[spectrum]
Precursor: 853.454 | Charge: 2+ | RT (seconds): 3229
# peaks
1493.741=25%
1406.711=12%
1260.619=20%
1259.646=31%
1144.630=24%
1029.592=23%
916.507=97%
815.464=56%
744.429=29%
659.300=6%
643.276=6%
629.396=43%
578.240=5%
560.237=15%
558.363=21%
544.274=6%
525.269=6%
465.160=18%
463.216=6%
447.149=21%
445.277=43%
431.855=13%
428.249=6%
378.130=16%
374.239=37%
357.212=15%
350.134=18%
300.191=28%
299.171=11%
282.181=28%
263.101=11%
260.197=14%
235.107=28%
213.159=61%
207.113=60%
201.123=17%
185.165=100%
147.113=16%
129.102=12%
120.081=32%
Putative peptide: VLSFDDLTADALANLK
Chance of being right: 99%
Could also be: none in contention
Modifications: none
Elemental formula: C76H124N18O26
Calculated monoisotopic mass: 1704.8934 Da
Intensity explained: 92%
From protein: Serine--tRNA ligase, cytoplasmic (SARS1, P49591)
Location: 84-99
Protein's organism: Homo sapiens
Order taken from the database: V1-L2
Matched peaks: a2 185.17, y9 916.51, b2 213.16, SF-CO internal 207.11, y8 815.46, y6 629.40, y4 445.28, y3 374.24, imm. F 120.08, y12 1259.65, y7 744.43, b3 300.19, b3-H2O 282.18, SF internal 235.11, y14 1493.74, y11 1144.63, y10 1029.59, y5 558.36, SFD internal 350.13, SFDD internal 465.16, LS internal 201.12, FDD internal 378.13, y1 147.11, y3-NH3 357.21, y2 260.20, y13 1406.71, y1-H2O 129.10, LAN internal 299.17, FD internal 263.10, LSFD internal 463.22, y4-NH3 428.25, b6-H2O 659.30, b5-H2O 544.27

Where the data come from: The sample derives from Homo sapiens. The experiment used HCD for fragmentation.